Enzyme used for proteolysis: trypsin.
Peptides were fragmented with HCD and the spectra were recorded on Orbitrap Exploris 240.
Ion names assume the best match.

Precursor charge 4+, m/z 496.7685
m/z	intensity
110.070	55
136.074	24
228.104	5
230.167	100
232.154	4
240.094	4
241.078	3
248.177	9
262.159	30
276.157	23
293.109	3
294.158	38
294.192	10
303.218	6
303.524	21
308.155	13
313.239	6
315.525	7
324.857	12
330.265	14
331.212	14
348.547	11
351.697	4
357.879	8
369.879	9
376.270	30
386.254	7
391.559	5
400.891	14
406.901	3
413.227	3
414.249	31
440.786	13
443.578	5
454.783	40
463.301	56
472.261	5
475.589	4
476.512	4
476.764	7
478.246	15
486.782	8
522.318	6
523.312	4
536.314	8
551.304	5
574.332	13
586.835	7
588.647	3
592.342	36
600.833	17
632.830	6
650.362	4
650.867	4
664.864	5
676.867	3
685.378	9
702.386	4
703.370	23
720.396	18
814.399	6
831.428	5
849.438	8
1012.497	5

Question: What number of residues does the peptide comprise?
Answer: 10 residues long.

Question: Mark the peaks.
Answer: {"y(1) +K(+229.16)": 376.270, "y(2) +S": 463.301, "y(2) 2+": 232.154, "y(3) +E": 592.342, "y(4) +Q": 720.396, "y(5) +E": 849.438, "y(6) +Y": 1012.497, "y(7) 2+ +K(+229.16)": 685.378, "b(1) +(+229.16)-T": 331.212, "b(2) +M(+15.99)": 478.246, "b(3) 2+ +H": 308.155, "b(4) 2+ +K(+229.16)": 486.782, "b(4) 3+": 324.857, "b(6) 2+ +YE": 632.830, "y(3)-H2O": 574.332, "y(4)-H2O": 702.386, "y(4)-NH3": 703.370, "y(4)-H2O 2+": 351.697, "y(5)-H2O": 831.428, "y(7)-NH3 2+": 676.867, "b(2)-CH4SO": 414.249, "b(3)-CH4SO": 551.304, "a(1)": 303.218, "internal YE": 293.109, "internal K(+229.16)YE": 650.362, "imm H": 110.070, "imm Y": 136.074, "intact tag": 230.167}

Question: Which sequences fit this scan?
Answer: (+229.16)-TM(+15.99)HK(+229.16)YEQESK(+229.16) (confidence 0.99)

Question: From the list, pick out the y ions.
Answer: y1, y2, y3, y4, y5, y6 and y7.

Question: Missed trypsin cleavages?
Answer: Missed sites: 1, after K4.

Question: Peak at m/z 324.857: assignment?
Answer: At m/z 324.857 the ion is b(4) 3+, which denotes the first 4 residues (TMHK), charge 3+.